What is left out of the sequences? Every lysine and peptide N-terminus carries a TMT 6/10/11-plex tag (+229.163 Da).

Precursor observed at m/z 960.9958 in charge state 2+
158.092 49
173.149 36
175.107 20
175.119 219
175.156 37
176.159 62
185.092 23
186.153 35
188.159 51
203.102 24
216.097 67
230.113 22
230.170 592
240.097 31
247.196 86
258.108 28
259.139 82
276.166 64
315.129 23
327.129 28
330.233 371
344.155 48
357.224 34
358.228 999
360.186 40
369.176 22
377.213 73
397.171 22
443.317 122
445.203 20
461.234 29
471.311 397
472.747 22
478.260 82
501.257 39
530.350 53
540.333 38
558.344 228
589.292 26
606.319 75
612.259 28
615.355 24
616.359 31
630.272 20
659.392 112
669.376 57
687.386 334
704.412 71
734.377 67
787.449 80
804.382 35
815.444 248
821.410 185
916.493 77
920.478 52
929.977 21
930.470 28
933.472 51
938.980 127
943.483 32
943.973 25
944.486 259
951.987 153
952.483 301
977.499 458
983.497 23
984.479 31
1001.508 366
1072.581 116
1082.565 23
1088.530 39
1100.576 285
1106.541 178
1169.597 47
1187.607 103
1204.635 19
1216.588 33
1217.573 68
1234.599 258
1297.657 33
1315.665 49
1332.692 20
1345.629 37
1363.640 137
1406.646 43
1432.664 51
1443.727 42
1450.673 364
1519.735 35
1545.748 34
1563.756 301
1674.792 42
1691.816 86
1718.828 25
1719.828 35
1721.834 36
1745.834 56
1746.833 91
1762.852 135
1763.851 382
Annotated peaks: y1 +R at 175.119; y2 +T at 276.166; y3 +T at 377.213; y4 +T at 478.260; y5 +Q at 606.319; y6 +Q at 734.377; y7 +S at 821.410; y8 +V at 920.478; y9 +G at 977.499; y10 +E at 1106.541; y11 +Q at 1234.599; y12 +E at 1363.640; y13 +S at 1450.673; y14 +L at 1563.756; b1 +Q at 358.228; b2 +L at 471.311; b3 +S at 558.344; b4 +E at 687.386; b5 +Q at 815.444; b6 +E at 944.486; b7 +G at 1001.508; b8 +V at 1100.576; b9 +S at 1187.607; b10 +Q at 1315.665; b11 +Q at 1443.727; y1-NH3 at 158.092; y2-NH3 at 259.139; y3-NH3 at 360.186; y4-NH3 at 461.234; y5-NH3 at 589.292; y7-NH3 at 804.382; y10-H2O at 1088.530; y11-H2O at 1216.588; y11-NH3 at 1217.573; y12-H2O at 1345.629; y13-H2O at 1432.664; y14-H2O at 1545.748; b3-H2O at 540.333; b4-H2O at 669.376; b7-H2O at 983.497; b7-NH3 at 984.479; b8-H2O at 1082.565; b9-H2O at 1169.597; b10-H2O at 1297.657; a1 at 330.233; a2 at 443.317; a3 at 530.350; a4 at 659.392; a5 at 787.449; a6 at 916.493; a8 at 1072.581; precursor-H2O^2+ at 951.987; precursor-NH3^2+ at 952.483; internal TT-CO at 175.107; internal TT-H2O at 185.092; internal TT at 203.102; internal SQ at 216.097; internal QT at 230.113; internal EQ-H2O at 240.097; internal EQ at 258.108; internal QEG at 315.129; internal SQQ at 344.155; internal SQQT at 445.203; whole tag at 230.170
Assignment: QLSEQEGVSQQTTTR, probability 0.99
Modifications: only the fixed ones | Theoretical neutral mass: 1919.9751 Da | Intensity explained: 82% | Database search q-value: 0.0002 | Protein's organism: Drosophila melanogaster | Precursor neutral mass: 1919.977 Da

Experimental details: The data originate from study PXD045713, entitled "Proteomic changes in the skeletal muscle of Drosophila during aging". The sample was prepared from Drosophila melanogaster. Experimental condition: run type: fraction series; strain: w1118; material: thorax (skeletal muscle), male; mixed conditions: age 1 week and 8 weeks; fraction: 2. The protease here was trypsin. The fragmentation method was HCD, and the measurements were made on Orbitrap Fusion.